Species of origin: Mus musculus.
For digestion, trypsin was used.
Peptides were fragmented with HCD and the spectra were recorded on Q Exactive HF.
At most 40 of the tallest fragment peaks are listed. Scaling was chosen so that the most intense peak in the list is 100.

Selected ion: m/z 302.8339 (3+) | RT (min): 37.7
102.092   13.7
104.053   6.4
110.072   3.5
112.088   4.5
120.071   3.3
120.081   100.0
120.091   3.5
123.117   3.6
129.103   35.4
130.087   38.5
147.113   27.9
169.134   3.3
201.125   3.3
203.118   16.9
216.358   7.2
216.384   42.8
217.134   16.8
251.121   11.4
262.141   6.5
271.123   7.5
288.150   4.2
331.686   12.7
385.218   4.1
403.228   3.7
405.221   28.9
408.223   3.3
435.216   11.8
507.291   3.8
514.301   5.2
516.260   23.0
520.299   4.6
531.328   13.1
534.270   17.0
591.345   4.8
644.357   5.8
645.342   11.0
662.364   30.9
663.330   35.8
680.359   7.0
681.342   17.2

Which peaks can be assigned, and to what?
  104.053 imm M
  112.088 imm R-NH3
  120.081 imm F
  129.103 y1-H2O
  130.087 y1-NH3
  147.113 y1
  217.134 a2
  262.141 y2
  288.150 internal MR
  331.686 y5²⁺
  385.218 internal RLD
  405.221 y6²⁺
  435.216 internal FMR
  514.301 y4-NH3
  516.260 internal MRLD
  531.328 y4
  644.357 y5-H2O
  645.342 b5
  662.364 y5

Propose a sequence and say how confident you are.
PFMRLDK
Certainty: 0.99

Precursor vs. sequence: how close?
Against the calculated m/z of 302.8337, the error is +0.6 ppm.

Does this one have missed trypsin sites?
Uncut after R4; total 1.

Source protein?
Rho guanine nucleotide exchange factor 7 (Arhgef7, Q9ES28), residues 385 to 391.